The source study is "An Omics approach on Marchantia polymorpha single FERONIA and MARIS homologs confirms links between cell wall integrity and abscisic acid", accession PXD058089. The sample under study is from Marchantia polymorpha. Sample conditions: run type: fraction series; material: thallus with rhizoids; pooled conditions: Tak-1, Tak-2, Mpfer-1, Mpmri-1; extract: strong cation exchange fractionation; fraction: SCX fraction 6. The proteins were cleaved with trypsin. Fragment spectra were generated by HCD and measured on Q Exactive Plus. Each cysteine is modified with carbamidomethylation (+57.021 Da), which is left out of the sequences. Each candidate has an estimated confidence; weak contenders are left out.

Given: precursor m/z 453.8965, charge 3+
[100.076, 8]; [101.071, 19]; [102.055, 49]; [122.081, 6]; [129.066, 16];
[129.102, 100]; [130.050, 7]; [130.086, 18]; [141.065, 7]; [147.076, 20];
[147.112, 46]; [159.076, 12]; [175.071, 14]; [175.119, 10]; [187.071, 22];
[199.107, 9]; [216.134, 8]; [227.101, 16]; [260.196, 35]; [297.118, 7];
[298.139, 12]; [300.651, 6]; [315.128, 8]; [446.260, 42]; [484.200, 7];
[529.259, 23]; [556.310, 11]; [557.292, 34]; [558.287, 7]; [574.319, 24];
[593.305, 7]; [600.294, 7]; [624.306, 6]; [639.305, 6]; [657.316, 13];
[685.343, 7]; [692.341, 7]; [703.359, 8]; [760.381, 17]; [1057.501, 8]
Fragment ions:
147.11: y1
260.20: y2
446.26: y4
574.32: y5
703.36: y6
760.38: y7
1057.50: y10
593.31: y11^2
175.07: b2
529.26: b5
600.29: b6
300.65: b6^2
657.32: b7
129.10: y1-H2O
130.09: y1-NH3
556.31: y5-H2O
557.29: y5-NH3
685.34: y6-H2O
639.31: b7-H2O
147.08: a2
129.07: int. AG
159.08: int. GE-CO
187.07: int. GE
199.11: int. PE-CO
216.13: int. SK
227.10: int. PE
297.12: int. GEQ-H2O
298.14: int. PEA
315.13: int. GEQ
484.20: int. PEAGE
101.07: imm. Q
102.06: imm. E
Putative IDs:
* SSKPEAGEQGELK | 99%
Mods: none
Error: -0.1 ppm
Cleavages seen: 9 of 12
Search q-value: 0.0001
Order not shown by the fragments: P4-E5, G10-E11